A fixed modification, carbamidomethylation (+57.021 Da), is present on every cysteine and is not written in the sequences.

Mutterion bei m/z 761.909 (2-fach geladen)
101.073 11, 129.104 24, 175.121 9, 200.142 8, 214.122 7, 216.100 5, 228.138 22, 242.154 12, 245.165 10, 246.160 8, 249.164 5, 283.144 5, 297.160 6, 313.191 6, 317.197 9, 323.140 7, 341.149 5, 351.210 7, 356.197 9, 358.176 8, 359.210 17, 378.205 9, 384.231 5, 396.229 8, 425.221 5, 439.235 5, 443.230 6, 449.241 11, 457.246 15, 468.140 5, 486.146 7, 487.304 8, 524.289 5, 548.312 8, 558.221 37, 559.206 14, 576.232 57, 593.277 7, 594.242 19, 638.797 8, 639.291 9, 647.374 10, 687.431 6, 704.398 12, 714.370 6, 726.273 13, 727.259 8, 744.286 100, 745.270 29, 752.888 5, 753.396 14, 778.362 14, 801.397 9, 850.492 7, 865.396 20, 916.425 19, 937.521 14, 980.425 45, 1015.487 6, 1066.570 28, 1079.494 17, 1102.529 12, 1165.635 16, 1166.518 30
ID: DNKVESYSIKPSR - 99%
Molecular formula: C65H107N19O23 | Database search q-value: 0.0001 | From protein: ATP-dependent zinc metalloprotease FtsH (ftsH, A0A1D2KGM4) | Location: 46-58 | Neutral mass: 1521.803 Da | Residues the ladder does not order: S8-I9, P11-S12
Marked peaks:
| m/z | ion |
|---|---|
| 1066.57 | y9 |
| 359.21 | y3 |
| 1165.64 | y10 |
| 457.25 | b4 |
| 937.52 | y8 |
| 753.40 | p-NH3²⁺ |
| 704.40 | y12²⁺ |
| 647.37 | y11²⁺ |
| 175.12 | y1 |
| 487.30 | y4 |
| 358.18 | b3 |
| 850.49 | y7 |
| 687.43 | y6 |
| 439.24 | b4-H2O |
| 341.15 | b3-NH3 |
Probably co-isolated: GGIQSVDSGQM(+15.99)EAAR [z=2] - b3 228.14, y2 246.16, y3 317.20, b4 356.20, b5 443.23, y5 593.28, y7 778.36, y8 865.40, y9 980.43, y10 1079.49

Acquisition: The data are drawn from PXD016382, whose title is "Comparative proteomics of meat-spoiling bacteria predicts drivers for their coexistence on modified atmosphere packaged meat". Conditions of this sample: material: bacterial cells; medium: meat simulation medium; time: exponential growth phase. Protein cleavage by trypsin. MS/MS on Q Exactive HF-X, fragmentation by HCD.